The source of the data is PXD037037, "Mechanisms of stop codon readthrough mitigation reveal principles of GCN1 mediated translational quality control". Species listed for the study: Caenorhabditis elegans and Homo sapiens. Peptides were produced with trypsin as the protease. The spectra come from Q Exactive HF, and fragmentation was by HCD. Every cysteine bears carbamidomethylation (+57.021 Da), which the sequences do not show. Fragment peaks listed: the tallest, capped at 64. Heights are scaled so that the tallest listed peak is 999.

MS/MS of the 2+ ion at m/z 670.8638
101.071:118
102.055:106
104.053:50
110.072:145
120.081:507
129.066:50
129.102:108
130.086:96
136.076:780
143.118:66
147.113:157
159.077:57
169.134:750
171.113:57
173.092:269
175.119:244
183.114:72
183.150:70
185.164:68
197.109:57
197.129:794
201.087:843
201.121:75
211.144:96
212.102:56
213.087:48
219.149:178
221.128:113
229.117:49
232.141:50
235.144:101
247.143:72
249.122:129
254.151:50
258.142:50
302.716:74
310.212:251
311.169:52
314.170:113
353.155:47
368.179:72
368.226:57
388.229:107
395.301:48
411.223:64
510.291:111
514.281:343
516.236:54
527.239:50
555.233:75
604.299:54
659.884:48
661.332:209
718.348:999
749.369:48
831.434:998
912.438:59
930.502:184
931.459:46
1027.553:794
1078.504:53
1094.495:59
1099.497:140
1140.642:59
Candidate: AELPVIGGSEGVGR
Confidence: very strong
PTMs: none | Molecular formula: C57H97N17O20 | Calculated mass: 1339.7096 Da | Error: +2.6 ppm | Share of listed intensity explained: 65% | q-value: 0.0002 | From protein: Enoyl-[acyl-carrier-protein] reductase, mitochondrial (Y48A6B.9, Q9XXC8) | Precursor neutral mass: 1339.713 Da | Residues whose order the peaks leave open: A1-E2, S9-E10, G11-V12
Fragment assignments: 102.06 immonium E, 143.12 IG-CO internal, 169.13 PV-CO internal, 171.11 IG internal, 173.09 a2, 175.12 y1, 183.15 LP-CO internal, 197.13 PV internal, 201.09 b2, 211.14 LP internal, 232.14 y2, 310.21 LPV internal, 314.17 b3, 388.23 y4, 411.22 b4, 510.29 b5, 514.28 y11++, 604.30 y6, 661.33 y7, 718.35 y8, 831.43 y9, 930.50 y10, 1027.55 y11, 1140.64 y12